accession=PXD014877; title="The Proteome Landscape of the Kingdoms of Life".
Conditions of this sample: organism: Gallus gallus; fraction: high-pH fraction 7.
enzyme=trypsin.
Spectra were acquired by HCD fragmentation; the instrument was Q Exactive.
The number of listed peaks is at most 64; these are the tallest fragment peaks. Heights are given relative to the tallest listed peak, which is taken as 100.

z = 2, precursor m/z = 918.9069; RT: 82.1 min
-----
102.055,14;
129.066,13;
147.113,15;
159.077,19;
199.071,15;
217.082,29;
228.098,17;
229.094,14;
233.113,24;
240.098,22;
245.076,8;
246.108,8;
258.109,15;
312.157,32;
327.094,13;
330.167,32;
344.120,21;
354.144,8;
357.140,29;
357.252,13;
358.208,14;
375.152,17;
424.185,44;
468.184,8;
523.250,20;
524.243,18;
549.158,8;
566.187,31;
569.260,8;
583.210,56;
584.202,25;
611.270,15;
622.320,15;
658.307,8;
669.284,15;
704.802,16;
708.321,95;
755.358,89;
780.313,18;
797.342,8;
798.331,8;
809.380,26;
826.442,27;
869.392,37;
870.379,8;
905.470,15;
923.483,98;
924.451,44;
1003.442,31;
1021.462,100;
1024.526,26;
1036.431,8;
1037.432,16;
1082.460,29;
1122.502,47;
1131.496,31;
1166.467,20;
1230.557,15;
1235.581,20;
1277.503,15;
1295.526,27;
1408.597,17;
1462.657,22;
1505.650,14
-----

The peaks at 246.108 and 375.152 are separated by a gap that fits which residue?
That is a gap of 129.044, so it matches glutamate (E) (residue mass 129.043).

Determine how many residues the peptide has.
Its length is 19 residues.

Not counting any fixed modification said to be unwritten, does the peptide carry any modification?
No reportable modification.

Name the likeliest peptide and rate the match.
* SASEPPPTEADPPGGDVVD (0.99)

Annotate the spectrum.
233.113	y2+
658.307	y7+
755.358	y8+
870.379	y9+
1462.657	y15+
159.077	b2+
246.108	b3+
375.152	b4+
569.260	b6+
1082.460	b11+
1505.650	b16+
228.098	b3-H2O+
357.140	b4-H2O+
102.055	immonium E

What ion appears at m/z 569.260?
The ion observed at m/z 569.260 is b6+. It represents the first 6 residues (SASEPP), charge 1+.

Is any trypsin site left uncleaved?
None present.